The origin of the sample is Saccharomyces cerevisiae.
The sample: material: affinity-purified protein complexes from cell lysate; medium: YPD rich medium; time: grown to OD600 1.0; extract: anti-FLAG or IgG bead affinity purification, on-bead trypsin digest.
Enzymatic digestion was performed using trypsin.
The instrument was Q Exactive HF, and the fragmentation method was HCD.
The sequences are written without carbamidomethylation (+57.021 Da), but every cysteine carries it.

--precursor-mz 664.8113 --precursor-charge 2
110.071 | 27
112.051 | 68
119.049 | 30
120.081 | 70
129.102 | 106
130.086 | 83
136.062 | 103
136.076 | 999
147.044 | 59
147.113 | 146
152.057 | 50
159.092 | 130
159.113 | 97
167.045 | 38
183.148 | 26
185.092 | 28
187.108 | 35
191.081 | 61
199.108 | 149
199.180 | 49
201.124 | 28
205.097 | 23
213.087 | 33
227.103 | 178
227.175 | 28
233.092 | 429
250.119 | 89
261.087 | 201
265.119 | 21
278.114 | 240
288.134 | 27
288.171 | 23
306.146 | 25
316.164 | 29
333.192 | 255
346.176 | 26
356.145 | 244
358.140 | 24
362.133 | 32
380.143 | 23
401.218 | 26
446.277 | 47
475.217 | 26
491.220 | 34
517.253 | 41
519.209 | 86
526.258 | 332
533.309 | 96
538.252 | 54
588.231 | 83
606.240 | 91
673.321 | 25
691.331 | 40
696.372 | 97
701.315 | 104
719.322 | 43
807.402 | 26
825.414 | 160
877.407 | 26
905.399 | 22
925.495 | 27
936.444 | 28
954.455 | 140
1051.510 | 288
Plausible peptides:
1) YNPEEYSIWK, low, 50%
2) YNPEEYSLWK, low, 50%
Leucine and isoleucine cannot be told apart here.
Measured neutral mass: 1327.608 Da
Labelled peaks for the leading candidate: y1-18 at 129.10 | y1-17 at 130.09 | imm(Y) at 136.08 | y1 at 147.11 | imm(W) at 159.09 | int PE-28 at 199.11 | int SI at 201.12 | int PE at 227.10 | a2 at 250.12 | b2-17 at 261.09 | b2 at 278.11 | y2-17 at 316.16 | y2 at 333.19 | int PEE at 356.15 | b3-17 at 358.14 | int EYS-18 at 362.13 | int EYS at 380.14 | y3 at 446.28 | y8-18^2 at 517.25 | int PEEY at 519.21 | y8^2 at 526.26 | y4 at 533.31 | int PEEYS at 606.24 | y5 at 696.37 | int PEEYSI at 719.32 | y6-18 at 807.40 | y6 at 825.41 | y7-18 at 936.44 | y7 at 954.46 | y8 at 1051.51